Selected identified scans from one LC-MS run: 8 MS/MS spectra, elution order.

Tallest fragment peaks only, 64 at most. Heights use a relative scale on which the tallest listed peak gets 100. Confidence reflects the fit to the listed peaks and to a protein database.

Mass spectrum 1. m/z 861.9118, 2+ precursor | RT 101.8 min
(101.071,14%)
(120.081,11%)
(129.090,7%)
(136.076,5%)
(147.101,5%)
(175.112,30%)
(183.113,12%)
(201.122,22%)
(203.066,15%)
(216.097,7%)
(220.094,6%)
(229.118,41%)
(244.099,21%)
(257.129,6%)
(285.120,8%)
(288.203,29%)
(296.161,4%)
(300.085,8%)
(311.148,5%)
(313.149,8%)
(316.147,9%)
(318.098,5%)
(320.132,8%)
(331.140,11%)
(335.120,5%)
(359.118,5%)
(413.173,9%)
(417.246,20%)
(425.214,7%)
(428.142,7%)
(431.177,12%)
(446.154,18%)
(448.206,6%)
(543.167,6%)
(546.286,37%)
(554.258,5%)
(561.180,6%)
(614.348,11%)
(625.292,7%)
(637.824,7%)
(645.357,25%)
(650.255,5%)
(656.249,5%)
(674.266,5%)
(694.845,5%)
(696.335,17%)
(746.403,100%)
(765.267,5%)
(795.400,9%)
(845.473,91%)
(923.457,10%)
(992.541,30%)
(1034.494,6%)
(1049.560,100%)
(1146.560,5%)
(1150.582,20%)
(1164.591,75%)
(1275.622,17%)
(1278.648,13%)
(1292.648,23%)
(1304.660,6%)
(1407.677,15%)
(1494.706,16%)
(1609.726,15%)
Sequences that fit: {"IDSDQDGFVTVEELR": "99%"}
PTMs: none
Theoretical neutral mass: 1721.8108 Da
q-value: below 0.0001
Order not fixed by the main ion series: L14-R15
Ions assigned: y6 = 746.403 | y9 = 1049.560 | y7 = 845.473 | y10 = 1164.591 | b2 = 229.118 | y4 = 546.286 | y8 = 992.541 | y2 = 288.203 | y5 = 645.357 | y11 = 1292.648 | a2 = 201.122 | y3 = 417.246 | int. DSDQ = 446.154 | y11-NH3 = 1275.622 | y13 = 1494.706 | int. DS = 203.066 | y12 = 1407.677 | y14 = 1609.726 | Q immonium = 101.071 | b4 = 431.177 | F immonium = 120.081 | b3 = 316.147 | y11-H2O²⁺ = 637.824 | int. DQD = 359.118 | b6 = 674.266 | b6-H2O = 656.249

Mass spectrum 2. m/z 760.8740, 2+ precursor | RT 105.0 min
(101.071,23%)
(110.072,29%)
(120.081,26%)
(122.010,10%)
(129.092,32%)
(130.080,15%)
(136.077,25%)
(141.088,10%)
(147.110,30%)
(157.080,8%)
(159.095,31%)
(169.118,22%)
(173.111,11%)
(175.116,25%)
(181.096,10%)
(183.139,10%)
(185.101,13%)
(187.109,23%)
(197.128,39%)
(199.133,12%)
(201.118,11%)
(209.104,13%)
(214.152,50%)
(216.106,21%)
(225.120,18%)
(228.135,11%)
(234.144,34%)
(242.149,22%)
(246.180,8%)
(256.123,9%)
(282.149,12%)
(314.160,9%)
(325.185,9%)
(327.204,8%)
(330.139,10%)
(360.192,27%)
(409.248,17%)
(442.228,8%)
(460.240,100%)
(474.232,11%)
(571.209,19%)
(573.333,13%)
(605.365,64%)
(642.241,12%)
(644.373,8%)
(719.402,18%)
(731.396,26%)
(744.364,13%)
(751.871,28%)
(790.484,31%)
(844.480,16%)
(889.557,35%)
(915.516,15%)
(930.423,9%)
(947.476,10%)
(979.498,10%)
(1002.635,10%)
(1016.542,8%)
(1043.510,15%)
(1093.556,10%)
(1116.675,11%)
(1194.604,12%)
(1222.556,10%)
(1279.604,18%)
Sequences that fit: {"QLGC(mmts)GTALSALPESK": "99%"}
PTMs: methylthio (MMTS) blocking on C4
Theoretical neutral mass: 1519.7375 Da
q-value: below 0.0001
Order not fixed by the main ion series: Q1-L2, G3-T6, P12-E13, S14-K15
Ions assigned: y4 = 460.240 | a2 = 214.152 | y2 = 234.144 | p-H2O²⁺ = 751.871 | y7 = 731.396 | a1 = 101.071 | b2 = 242.149 | y13 = 1279.604 | b2-NH3 = 225.120 | y8 = 844.480 | y9 = 915.516 | b11-H2O = 1043.510 | y5 = 573.333 | b3-NH3 = 282.149 | b10-H2O = 930.423 | y6 = 644.373 | y4-H2O = 442.228

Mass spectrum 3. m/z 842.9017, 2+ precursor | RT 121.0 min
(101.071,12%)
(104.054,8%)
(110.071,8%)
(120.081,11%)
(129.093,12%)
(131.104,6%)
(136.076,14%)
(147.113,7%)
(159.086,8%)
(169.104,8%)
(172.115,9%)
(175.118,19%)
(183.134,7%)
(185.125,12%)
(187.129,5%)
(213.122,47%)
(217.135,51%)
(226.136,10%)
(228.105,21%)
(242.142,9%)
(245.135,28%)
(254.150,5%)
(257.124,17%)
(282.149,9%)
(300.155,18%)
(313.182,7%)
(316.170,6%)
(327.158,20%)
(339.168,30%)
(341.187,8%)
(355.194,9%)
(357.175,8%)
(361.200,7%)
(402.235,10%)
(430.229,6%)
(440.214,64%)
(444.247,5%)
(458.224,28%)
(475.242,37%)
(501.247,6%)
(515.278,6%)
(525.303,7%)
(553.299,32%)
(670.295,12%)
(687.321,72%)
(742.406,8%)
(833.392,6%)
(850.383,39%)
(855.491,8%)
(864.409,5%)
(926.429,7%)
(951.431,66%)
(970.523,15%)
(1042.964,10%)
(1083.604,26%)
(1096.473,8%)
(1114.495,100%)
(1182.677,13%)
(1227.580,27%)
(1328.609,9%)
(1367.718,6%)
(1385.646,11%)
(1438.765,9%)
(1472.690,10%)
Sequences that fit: {"(ac)-AVSGTLYTYPDNWR": "99%"}
PTMs: acetylation on the N-terminus
Theoretical neutral mass: 1683.7893 Da
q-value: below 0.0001
Order not fixed by the main ion series: A1-V2, P10-D11
Ions assigned: y8 = 1114.495 | y5 = 687.321 | y7 = 951.431 | b5-H2O = 440.214 | b2 = 213.122 | y6 = 850.383 | y3 = 475.242 | b6-H2O = 553.299 | b4-H2O = 339.168 | b5 = 458.224 | y9 = 1227.580 | y1 = 175.118 | b3 = 300.155 | Y immonium = 136.076 | y5-NH3 = 670.295 | y11 = 1385.646 | y12 = 1472.690 | b4 = 357.175 | y2 = 361.200 | a5 = 430.229

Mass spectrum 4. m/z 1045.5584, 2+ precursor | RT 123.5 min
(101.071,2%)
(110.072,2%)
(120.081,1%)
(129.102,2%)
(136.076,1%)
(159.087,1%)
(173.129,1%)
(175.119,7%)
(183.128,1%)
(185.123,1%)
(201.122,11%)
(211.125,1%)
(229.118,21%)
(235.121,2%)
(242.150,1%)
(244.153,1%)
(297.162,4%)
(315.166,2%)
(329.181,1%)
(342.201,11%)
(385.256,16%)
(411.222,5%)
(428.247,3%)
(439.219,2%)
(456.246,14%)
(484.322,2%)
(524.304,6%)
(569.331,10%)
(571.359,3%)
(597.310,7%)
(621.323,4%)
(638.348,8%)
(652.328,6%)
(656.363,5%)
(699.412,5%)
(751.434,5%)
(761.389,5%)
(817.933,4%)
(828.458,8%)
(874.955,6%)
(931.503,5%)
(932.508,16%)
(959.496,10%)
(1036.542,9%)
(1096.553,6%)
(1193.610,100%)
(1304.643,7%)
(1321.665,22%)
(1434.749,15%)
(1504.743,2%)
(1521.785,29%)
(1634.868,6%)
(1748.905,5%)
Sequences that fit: {"DLLNLSLQPHMEQSVPLR": "99%"}
PTMs: none
Theoretical neutral mass: 2089.0990 Da
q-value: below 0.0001
Order not fixed by the main ion series: D1-L2, P16-L17
Ions assigned: y10 = 1193.610 | y13 = 1521.785 | y11 = 1321.665 | b2 = 229.118 | y3 = 385.256 | y12 = 1434.749 | b4 = 456.246 | a2 = 201.122 | b3 = 342.201 | y8 = 959.496 | b5 = 569.331 | p-H2O²⁺ = 1036.542 | b6-H2O = 638.348 | y7 = 828.458 | y11-NH3 = 1304.643 | y10²⁺ = 597.310 | y1 = 175.119 | y9 = 1096.553 | y14 = 1634.868 | y15²⁺ = 874.955 | y11-H2O²⁺ = 652.328 | y6 = 699.412 | b7-H2O = 751.434 | y13²⁺ = 761.389 | y15 = 1748.905 | b6 = 656.363 | y16²⁺ = 931.503 | y14²⁺ = 817.933 | a4 = 428.247 | y5 = 571.359 | H immonium = 110.072 | b4-NH3 = 439.219 | y4 = 484.322 | y13-NH3 = 1504.743 | Q immonium = 101.071 | int. PH = 235.121 | int. NLS = 315.166 | int. LQ = 242.150 | int. SLQ = 329.181

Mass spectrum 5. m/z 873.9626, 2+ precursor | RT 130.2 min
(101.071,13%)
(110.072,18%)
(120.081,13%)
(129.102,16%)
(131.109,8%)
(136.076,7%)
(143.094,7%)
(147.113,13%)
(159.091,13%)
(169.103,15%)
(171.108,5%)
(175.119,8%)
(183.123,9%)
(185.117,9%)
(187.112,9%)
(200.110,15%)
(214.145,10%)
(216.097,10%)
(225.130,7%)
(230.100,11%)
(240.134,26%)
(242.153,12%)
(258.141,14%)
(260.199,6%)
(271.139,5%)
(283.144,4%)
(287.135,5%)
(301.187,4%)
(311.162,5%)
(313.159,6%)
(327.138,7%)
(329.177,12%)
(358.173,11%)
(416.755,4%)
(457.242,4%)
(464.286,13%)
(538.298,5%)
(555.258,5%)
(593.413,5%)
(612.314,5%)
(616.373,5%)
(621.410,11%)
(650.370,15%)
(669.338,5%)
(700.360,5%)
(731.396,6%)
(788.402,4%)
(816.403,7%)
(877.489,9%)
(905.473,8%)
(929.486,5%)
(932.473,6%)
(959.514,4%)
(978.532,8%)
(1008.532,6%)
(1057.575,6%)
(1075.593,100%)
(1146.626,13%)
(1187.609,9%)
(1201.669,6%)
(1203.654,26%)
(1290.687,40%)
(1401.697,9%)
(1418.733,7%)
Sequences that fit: {"VSAAQSGAPTGGLWGFIK": "99%"}
PTMs: none
Theoretical neutral mass: 1745.9101 Da
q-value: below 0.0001
Order not fixed by the main ion series: V1-A3, G11-L13, G15-F16
Ions assigned: y10 = 1075.593 | y13 = 1290.687 | y12 = 1203.654 | b3-H2O = 240.134 | y1-H2O = 129.102 | y5 = 650.370 | b3 = 258.141 | Q immonium = 101.071 | F immonium = 120.081 | W immonium = 159.091 | y1 = 147.113 | y4 = 464.286 | y11 = 1146.626 | b4 = 329.177 | int. SAAQ = 358.173 | int. QS = 216.097 | y14-NH3 = 1401.697 | y8 = 877.489 | y9 = 978.532 | y14 = 1418.733 | y2 = 260.199 | y10-H2O = 1057.575 | int. PTGGLW = 612.314 | int. AAQ = 271.139 | int. AQS = 287.135 | y10²⁺ = 538.298 | a4 = 301.187 | b5 = 457.242

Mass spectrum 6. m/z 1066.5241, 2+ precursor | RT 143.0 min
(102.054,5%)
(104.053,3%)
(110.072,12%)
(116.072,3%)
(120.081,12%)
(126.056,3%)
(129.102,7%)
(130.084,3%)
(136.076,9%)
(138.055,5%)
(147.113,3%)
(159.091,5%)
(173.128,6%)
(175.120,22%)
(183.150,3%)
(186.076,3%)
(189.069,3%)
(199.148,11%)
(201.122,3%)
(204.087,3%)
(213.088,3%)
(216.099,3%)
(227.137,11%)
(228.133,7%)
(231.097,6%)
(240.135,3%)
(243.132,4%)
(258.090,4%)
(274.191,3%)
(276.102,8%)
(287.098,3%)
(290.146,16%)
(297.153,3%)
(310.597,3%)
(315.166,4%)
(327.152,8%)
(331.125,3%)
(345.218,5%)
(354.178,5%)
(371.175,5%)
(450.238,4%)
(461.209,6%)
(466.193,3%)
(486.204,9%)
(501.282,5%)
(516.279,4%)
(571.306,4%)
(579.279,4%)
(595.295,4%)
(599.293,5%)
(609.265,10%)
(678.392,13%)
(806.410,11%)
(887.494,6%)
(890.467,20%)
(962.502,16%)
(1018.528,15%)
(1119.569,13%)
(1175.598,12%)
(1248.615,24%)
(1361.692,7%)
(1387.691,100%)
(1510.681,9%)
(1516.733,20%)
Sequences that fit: {"GMSLNLEPDNVGVVVFGNDR": "99%"}
PTMs: none
Theoretical neutral mass: 2131.0368 Da
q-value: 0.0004
Order not fixed by the main ion series: G1-M2, L4-L6, P8-D9, N10-V11, G12-V13, V14-F16, G17-N18
Ions assigned: y13 = 1387.691 | y1 = 175.120 | y14 = 1516.733 | y9 = 962.502 | y2 = 290.146 | y11 = 1175.598 | F immonium = 120.081 | y7 = 806.410 | b5-NH3 = 486.204 | b3 = 276.102 | int. LN = 228.133 | y4 = 461.209 | int. SL-CO = 173.128 | b4-H2O = 371.175 | E immonium = 102.054 | b6-NH3 = 599.293 | int. SLN = 315.166 | b3-H2O = 258.090 | int. LE = 243.132 | M immonium = 104.053 | int. PD = 213.088 | int. SLN-H2O = 297.153 | int. SL = 201.122 | int. GND = 287.098 | b2 = 189.069

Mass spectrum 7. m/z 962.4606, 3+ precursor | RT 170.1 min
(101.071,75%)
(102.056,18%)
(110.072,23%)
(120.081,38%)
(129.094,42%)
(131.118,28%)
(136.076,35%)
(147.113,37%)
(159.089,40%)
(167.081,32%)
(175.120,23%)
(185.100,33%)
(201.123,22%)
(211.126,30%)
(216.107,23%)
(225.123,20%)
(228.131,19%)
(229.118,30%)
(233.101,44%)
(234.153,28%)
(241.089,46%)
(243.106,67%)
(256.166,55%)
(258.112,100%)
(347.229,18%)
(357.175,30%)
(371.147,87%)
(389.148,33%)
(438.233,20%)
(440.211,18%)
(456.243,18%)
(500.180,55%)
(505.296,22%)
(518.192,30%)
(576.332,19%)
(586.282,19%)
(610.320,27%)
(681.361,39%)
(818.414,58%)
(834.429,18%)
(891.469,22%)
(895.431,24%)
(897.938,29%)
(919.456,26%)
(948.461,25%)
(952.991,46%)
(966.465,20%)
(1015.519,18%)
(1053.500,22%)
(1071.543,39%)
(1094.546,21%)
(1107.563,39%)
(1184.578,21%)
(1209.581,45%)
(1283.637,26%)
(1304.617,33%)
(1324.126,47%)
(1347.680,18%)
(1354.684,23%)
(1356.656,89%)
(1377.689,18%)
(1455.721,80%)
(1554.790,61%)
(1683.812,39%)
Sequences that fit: {"EMQEVETNLQEVVFDYLHATAYQK": "99%"}
PTMs: none
Theoretical neutral mass: 2884.3589 Da
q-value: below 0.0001
Order not fixed by the main ion series: E1-Q3, V5-Q10, Y16-L17, T20-A21, Y22-Q23
Ions assigned: y11 = 1356.656 | y12 = 1455.721 | Q immonium = 101.071 | y13 = 1554.790 | y7 = 818.414 | b4-H2O = 500.180 | y10 = 1209.581 | y14 = 1683.812 | y6 = 681.361 | F immonium = 120.081 | y1 = 147.113 | Y immonium = 136.076 | b3 = 389.148 | y22-NH3²⁺ = 1304.617 | int. QEV = 357.175 | b4 = 518.192 | y15-NH3²⁺ = 897.938 | y5 = 610.320 | H immonium = 110.072 | y9 = 1094.546 | y20²⁺ = 1184.578 | y3 = 438.233 | a1 = 102.056 | int. QEVV = 456.243

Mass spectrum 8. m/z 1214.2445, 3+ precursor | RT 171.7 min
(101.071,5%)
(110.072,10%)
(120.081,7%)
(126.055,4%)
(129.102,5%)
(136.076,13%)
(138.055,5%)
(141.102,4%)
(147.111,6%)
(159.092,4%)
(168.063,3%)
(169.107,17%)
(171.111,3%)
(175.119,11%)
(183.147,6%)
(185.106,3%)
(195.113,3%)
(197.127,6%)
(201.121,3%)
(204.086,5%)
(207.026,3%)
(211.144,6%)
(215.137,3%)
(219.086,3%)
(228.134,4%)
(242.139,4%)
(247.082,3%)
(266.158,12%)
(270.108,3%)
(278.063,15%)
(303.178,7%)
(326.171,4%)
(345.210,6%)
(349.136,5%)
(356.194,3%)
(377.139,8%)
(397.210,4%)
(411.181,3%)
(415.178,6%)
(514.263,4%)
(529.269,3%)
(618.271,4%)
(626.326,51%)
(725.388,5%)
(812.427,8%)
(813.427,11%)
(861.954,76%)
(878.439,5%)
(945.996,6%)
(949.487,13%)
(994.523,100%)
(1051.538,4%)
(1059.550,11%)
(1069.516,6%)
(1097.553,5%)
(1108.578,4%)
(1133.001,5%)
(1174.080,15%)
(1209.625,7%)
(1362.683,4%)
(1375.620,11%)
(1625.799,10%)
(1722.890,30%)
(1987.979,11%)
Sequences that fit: {"GC(mmts)AVQLNFGQTEPLC(mmts)PPAPPGYVFIHSVPPEQR": "99%"}
PTMs: methylthio (MMTS) blocking on C2 and methylthio (MMTS) blocking on C15
Theoretical neutral mass: 3639.7135 Da
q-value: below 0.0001
Order not fixed by the main ion series: G1-C2, V4-L6, N7-E12, P13-C15, P17-A18, P20-V23, F24-I25, P30-E31
Ions assigned: y18²⁺ = 994.523 | y15²⁺ = 861.954 | y5 = 626.326 | y15 = 1722.890 | y21²⁺ = 1174.080 | b3 = 278.063 | Y immonium = 136.076 | y8 = 949.487 | y1 = 175.119 | y14²⁺ = 813.427 | H immonium = 110.072 | y7 = 812.427 | F immonium = 120.081 | y2 = 303.178 | y10 = 1209.625 | int. VP = 197.127 | int. PL = 211.144 | y17²⁺ = 945.996 | y6 = 725.388 | Q immonium = 101.071 | int. VQ = 228.134 | int. PPGYV = 514.263 | b6 = 618.271 | int. QLN = 356.194 | y4 = 529.269 | b2 = 207.026 | int. PP = 195.113

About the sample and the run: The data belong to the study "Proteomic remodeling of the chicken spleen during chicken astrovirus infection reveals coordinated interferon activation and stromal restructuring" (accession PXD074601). Taxonomy: Gallus gallus. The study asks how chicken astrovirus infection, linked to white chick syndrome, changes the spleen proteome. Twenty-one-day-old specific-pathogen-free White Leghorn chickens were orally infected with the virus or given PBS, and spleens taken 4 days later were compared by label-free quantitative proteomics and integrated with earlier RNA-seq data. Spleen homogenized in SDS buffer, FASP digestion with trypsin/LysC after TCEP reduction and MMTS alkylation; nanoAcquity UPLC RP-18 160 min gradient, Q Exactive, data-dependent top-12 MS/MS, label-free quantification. Sample details: strain: specific-pathogen-free White Leghorn; material: spleen; time: 4 days post-infection. Protein cleavage by trypsin. Tandem mass spectra were obtained on Q Exactive.